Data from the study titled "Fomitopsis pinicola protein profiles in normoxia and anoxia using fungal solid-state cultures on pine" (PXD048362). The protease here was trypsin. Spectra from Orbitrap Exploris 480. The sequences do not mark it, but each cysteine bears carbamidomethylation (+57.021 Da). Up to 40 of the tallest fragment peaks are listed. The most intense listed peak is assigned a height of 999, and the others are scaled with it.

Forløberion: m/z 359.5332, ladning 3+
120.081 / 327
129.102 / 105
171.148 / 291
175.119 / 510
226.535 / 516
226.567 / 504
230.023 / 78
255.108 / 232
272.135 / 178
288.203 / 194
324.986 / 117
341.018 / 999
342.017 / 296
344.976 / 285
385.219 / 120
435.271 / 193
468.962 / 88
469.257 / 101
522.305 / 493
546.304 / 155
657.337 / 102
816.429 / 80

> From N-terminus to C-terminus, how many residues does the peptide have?
8 residues.

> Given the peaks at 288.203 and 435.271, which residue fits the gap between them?
Gap 147.068: phenylalanine (F), residue mass 147.068.

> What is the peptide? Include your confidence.
DRLEQFIR
Probability correct: 0.99

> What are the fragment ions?
175.12: y1, 288.20: y2, 435.27: y3, 272.14: b2, 385.22: b3, 546.30: y4-NH3, 255.11: b2-NH3, 120.08: imm. F

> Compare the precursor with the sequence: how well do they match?
Referenced to the computed m/z of 359.5331, the error is +0.3 ppm.

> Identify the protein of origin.
Dbl homology domain-containing protein (DAEQUDRAFT_669783, A0A165QCB9, Daedalea quercina), residues 609 to 616; the same sequence is also encoded elsewhere (other genes: 1).

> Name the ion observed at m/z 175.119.
What appears at m/z 175.119 is y1, namely the last residue (R), charge 1+.

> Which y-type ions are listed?
y1, y2 and y3.